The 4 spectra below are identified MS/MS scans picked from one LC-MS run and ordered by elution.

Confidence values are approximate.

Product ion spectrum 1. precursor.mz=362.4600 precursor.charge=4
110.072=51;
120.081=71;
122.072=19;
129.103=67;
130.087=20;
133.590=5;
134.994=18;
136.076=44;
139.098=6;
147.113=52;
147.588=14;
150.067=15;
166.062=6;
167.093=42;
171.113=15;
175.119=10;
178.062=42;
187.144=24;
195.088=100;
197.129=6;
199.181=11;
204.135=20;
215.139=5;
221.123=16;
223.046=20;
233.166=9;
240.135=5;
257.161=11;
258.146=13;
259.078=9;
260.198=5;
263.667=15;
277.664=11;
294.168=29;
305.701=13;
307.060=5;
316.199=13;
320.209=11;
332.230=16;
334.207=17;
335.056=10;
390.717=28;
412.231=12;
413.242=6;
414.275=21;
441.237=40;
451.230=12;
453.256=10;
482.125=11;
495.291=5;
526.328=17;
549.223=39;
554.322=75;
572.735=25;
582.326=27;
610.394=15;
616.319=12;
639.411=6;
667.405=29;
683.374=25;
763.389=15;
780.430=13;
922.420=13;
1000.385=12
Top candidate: RHFLIPTSYKGK - 90%
Bond coverage: 10 of 11; Order taken from the database: R1-H2
Assignments: 147.113 is y1, 204.135 is y2, 332.230 is y3, 495.291 is y4, 582.326 is y5, 683.374 is y6, 780.430 is y7, 390.717 is y7^2+, 294.168 is b2, 147.588 is b2^2+, 441.237 is b3, 221.123 is b3^2+, 554.322 is b4, 277.664 is b4^2+, 667.405 is b5, 334.207 is b5^2+, 129.103 is y1-H2O, 130.087 is y1-NH3, 413.242 is a3, 526.328 is a4, 639.411 is a5, 110.072 is H immonium, 120.081 is F immonium, 136.076 is Y immonium

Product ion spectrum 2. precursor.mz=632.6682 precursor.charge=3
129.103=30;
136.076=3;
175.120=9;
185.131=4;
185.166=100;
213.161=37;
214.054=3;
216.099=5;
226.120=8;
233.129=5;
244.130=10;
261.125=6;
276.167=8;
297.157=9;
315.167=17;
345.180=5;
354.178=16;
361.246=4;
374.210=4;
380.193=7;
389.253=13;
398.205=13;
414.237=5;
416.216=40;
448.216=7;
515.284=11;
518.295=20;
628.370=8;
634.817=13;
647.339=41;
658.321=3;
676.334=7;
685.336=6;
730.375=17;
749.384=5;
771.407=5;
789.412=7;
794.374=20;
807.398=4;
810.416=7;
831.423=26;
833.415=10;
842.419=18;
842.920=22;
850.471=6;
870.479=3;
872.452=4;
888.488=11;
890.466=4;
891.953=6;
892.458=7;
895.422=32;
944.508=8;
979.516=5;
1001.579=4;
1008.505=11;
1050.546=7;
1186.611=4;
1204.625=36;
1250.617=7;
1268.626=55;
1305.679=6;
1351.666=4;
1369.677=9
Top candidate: IVADKTPYLTM(ox)EEITR - 99%
Bond coverage: 13 of 15; Order taken from the database: A3-D4, P7-Y8
Assignments: 175.120 is y1, 276.167 is y2, 389.253 is y3, 518.295 is y4, 647.339 is y5, 794.374 is y6, 895.422 is y7, 448.216 is y7^2+, 1008.505 is y8, 1268.626 is y10, 634.817 is y10^2+, 1369.677 is y11, 685.336 is y11^2+, 749.384 is y12^2+, 842.419 is y14^2+, 891.953 is y15^2+, 213.161 is b2, 628.370 is b6, 888.488 is b8, 1001.579 is b9, 315.167 is y5-H2O^2+, 730.375 is y6-CH4SO, 831.423 is y7-CH4SO, 416.216 is y7-CH4SO^2+, 944.508 is y8-CH4SO, 1204.625 is y10-CH4SO, 1250.617 is y10-H2O, 1305.679 is y11-CH4SO, 1351.666 is y11-H2O, 676.334 is y11-H2O^2+, 810.416 is y14-CH4SO^2+, 833.415 is y14-H2O^2+, 870.479 is b8-H2O, 185.166 is a2, 233.129 is int. PY-CO, 244.130 is int. DK, 261.125 is int. PY, 345.180 is int. DKT, 374.210 is int. PYL, 414.237 is int. VADK, 136.076 is Y immonium, 842.920 is y14^2+ 13C, 892.458 is y15^2+ 13C

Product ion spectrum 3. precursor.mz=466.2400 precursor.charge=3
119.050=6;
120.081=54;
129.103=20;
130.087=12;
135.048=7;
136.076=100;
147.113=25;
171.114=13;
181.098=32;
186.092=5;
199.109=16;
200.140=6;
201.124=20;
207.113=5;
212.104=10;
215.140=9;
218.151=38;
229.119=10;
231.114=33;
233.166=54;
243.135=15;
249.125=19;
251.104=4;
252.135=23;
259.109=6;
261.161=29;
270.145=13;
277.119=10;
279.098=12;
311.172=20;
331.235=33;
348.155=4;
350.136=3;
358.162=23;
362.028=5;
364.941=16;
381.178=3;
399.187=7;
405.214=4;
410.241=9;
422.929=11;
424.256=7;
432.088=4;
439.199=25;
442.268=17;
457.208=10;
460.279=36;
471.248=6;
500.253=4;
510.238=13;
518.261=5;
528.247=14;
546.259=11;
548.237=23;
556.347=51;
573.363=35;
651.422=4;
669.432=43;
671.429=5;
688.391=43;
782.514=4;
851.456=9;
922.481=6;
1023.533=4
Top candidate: EFPTAYDLEIAK - 99%
Bond coverage: 9 of 11; Order taken from the database: E1-F2, T4-A5
Assignments: 147.113 is y1, 218.151 is y2, 331.235 is y3, 460.279 is y4, 573.363 is y5, 688.391 is y6, 851.456 is y7, 1023.533 is y9, 277.119 is b2, 546.259 is b5, 129.103 is y1-H2O, 130.087 is y1-NH3, 200.140 is y2-H2O, 201.124 is y2-NH3, 442.268 is y4-H2O, 259.109 is b2-H2O, 457.208 is b4-H2O, 528.247 is b5-H2O, 249.125 is a2, 518.261 is a5, 171.114 is int. PT-CO, 181.098 is int. PT-H2O, 199.109 is int. PT, 215.140 is int. LE-CO, 229.119 is int. DL, 243.135 is int. LE, 251.104 is int. YD-CO, 252.135 is int. PTA-H2O, 270.145 is int. PTA, 279.098 is int. YD, 350.136 is int. AYD, 358.162 is int. DLE, 471.248 is int. DLEI, 548.237 is int. PTAYD, 120.081 is F immonium, 136.076 is Y immonium

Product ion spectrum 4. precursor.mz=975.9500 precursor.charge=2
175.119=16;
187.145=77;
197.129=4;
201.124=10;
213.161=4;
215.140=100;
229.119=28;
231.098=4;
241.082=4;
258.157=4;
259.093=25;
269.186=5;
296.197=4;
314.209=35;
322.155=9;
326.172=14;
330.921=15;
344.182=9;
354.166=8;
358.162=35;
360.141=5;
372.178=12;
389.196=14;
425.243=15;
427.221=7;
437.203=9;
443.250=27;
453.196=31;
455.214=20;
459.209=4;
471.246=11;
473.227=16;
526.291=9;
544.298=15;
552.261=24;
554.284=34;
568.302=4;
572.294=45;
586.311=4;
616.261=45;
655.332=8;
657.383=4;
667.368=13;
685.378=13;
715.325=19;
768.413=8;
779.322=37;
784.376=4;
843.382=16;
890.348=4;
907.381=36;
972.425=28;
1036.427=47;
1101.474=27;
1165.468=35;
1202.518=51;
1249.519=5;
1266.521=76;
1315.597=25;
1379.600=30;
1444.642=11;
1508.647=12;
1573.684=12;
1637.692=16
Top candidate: TLVEEITEEQYYMM(ox)R - 95%
Bond coverage: 13 of 14; Order taken from the database: T1-L2
Assignments: 175.119 is y1, 322.155 is y2, 453.196 is y3, 616.261 is y4, 779.322 is y5, 907.381 is y6, 1036.427 is y7, 1165.468 is y8, 1266.521 is y9, 1379.600 is y10, 1508.647 is y11, 1637.692 is y12, 215.140 is b2, 314.209 is b3, 443.250 is b4, 572.294 is b5, 685.378 is b6, 258.157 is y2-CH4SO, 389.196 is y3-CH4SO, 552.261 is y4-CH4SO, 715.325 is y5-CH4SO, 843.382 is y6-CH4SO, 890.348 is y6-NH3, 972.425 is y7-CH4SO, 1101.474 is y8-CH4SO, 1202.518 is y9-CH4SO, 1315.597 is y10-CH4SO, 1444.642 is y11-CH4SO, 1573.684 is y12-CH4SO, 197.129 is b2-H2O, 296.197 is b3-H2O, 425.243 is b4-H2O, 554.284 is b5-H2O, 667.368 is b6-H2O, 768.413 is b7-H2O, 187.145 is a2, 544.298 is a5, 657.383 is a6, 201.124 is int. VE-CO, 213.161 is int. LV, 229.119 is int. VE, 231.098 is int. TE, 241.082 is int. EE-H2O, 259.093 is int. EE, 326.172 is int. EIT-H2O, 344.182 is int. EIT, 354.166 is int. EEI-H2O, 358.162 is int. VEE, 360.141 is int. TEE, 372.178 is int. EEI, 471.246 is int. LVEE, 473.227 is int. EEIT

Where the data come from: The sample was taken from Homo sapiens. Proteins were digested with trypsin. Fragmented by HCD.